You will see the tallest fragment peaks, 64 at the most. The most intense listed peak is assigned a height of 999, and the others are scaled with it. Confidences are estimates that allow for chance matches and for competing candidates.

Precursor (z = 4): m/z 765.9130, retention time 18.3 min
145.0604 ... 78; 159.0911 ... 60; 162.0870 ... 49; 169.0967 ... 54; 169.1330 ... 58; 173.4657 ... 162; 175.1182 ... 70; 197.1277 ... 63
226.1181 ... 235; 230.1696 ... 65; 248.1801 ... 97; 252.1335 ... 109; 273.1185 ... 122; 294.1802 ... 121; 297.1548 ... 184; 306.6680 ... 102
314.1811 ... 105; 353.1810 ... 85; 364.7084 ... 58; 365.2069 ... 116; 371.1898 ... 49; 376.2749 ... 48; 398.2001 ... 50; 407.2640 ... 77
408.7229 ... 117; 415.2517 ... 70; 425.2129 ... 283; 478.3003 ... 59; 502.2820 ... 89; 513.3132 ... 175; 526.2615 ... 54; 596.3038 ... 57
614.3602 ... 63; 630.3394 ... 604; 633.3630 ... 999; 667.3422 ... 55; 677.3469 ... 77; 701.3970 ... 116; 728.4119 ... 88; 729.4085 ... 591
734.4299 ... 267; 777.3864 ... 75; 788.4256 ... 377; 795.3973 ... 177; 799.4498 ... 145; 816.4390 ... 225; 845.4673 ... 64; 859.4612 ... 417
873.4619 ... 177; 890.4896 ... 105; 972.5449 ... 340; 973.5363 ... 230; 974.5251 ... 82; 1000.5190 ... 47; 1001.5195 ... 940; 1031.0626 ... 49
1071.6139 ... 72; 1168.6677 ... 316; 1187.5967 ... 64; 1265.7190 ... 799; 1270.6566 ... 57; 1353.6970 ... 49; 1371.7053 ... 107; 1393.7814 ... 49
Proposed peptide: (tmt)-NASQVSGQPATTPQAQPPVIASSTPLQR
Confidence in the match: 0.99
Other candidates: none
Modified residues: a TMT 6/10/11-plex tag on the N-terminus | Molecular formula: C128[13C]4H219N38[15N]O44 | Calculated mass: 3059.6203 Da | Error: +0.9 ppm | Cleavages seen: 20 of 27 | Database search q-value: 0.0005 | Source protein: MIF4G domain-containing protein (CTHT_0071550, G0SFP0) | Organism: Chaetomium thermophilum | Observed mass: 3059.623 Da | Residues the ladder does not order: N1-A2, P9-T11, P13-A15, P25-Q27
Matched peaks:
145.0604 ... 78 (internal SG); 159.0911 ... 60 (?); 162.0870 ... 49 (?); 169.0967 ... 54 (internal PA); 169.1330 ... 58 (internal PV-CO); 173.4657 ... 162 (?); 175.1182 ... 70 (y1); 197.1277 ... 63 (internal PV)
226.1181 ... 235 (internal QP); 230.1696 ... 65 (intact tag); 248.1801 ... 97 (?); 252.1335 ... 109 (?); 273.1185 ... 122 (internal SGQ); 294.1802 ... 121 (internal PPV); 297.1548 ... 184 (internal QPA); 306.6680 ... 102 (?)
314.1811 ... 105 (?); 353.1810 ... 85 (?); 364.7084 ... 58 (?); 365.2069 ... 116 (?); 371.1898 ... 49 (internal PATT); 376.2749 ... 48 (?); 398.2001 ... 50 (internal QPAT); 407.2640 ... 77 (internal PPVI)
408.7229 ... 117 (?); 415.2517 ... 70 (b2); 425.2129 ... 283 (internal PQAQ); 478.3003 ... 59 (internal PPVIA); 502.2820 ... 89 (b3); 513.3132 ... 175 (y4); 526.2615 ... 54 (?); 596.3038 ... 57 (internal PATTPQ)
614.3602 ... 63 (y5); 630.3394 ... 604 (b4); 633.3630 ... 999 (y12++); 667.3422 ... 55 (?); 677.3469 ... 77 (?); 701.3970 ... 116 (y6); 728.4119 ... 88 (?); 729.4085 ... 591 (b5)
734.4299 ... 267 (?); 777.3864 ... 75 (?); 788.4256 ... 377 (y7); 795.3973 ... 177 (?); 799.4498 ... 145 (?); 816.4390 ... 225 (b6); 845.4673 ... 64 (y16++); 859.4612 ... 417 (y8)
873.4619 ... 177 (b7); 890.4896 ... 105 (?); 972.5449 ... 340 (y9); 973.5363 ... 230 (?); 974.5251 ... 82 (?); 1000.5190 ... 47 (?); 1001.5195 ... 940 (b8); 1031.0626 ... 49 (?)
1071.6139 ... 72 (y10); 1168.6677 ... 316 (y11); 1187.5967 ... 64 (?); 1265.7190 ... 799 (y12); 1270.6566 ... 57 (b11); 1353.6970 ... 49 (b12-H2O); 1371.7053 ... 107 (b12); 1393.7814 ... 49 (y13)

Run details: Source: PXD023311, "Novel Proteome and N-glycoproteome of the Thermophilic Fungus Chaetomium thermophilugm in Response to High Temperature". Organism(s): Thermochaetoides thermophila. Experimental condition: strain: CGMCC 3.17990; material: mycelium; medium: CCM medium; time: 3 days growth; temperature: 30, 50 and 55 °C mixed in one TMT set; fraction: 16. The protease here was trypsin. Spectra were recorded on Q Exactive Plus using HCD fragmentation.